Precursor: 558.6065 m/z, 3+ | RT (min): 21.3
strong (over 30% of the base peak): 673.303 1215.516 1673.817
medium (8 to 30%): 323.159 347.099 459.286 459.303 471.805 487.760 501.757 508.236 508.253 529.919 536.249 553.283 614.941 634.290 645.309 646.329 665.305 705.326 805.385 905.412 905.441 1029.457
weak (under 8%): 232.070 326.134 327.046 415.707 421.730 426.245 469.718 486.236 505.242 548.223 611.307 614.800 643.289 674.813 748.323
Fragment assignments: 459.286 y4, 805.385 y7 +C[+57.0215]AD, 536.249 b4, 673.303 b5 +H, 1029.457 b8 +PVC[+57.0215], 1215.516 b10 +AD, 508.253 a4, 645.309 a5, 347.099 C[+57.0215]AD internal
Candidates:
#1 RYESHPVC[+57.0215]ADLQAK, 0.90
Precursor error: -0.9 ppm; Intensity explained: 40%; Backbone bonds with an ion: 5 of 13; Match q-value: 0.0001; From protein: MICOS complex subunit MIC19 (CHCHD3, Q9NX63); Protein's organism: Homo sapiens; Order not shown by the fragments: R1-S4, P6-V7, A9-D10, L11-K14

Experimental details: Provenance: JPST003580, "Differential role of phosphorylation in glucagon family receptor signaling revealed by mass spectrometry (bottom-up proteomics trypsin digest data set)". The sample was obtained from Homo sapiens. Sample conditions: strain: FreeStyle 293-F; material: cells; treatment: glucagon (1-29); dose: 1 µM; time: 10 min. Protease: trypsin.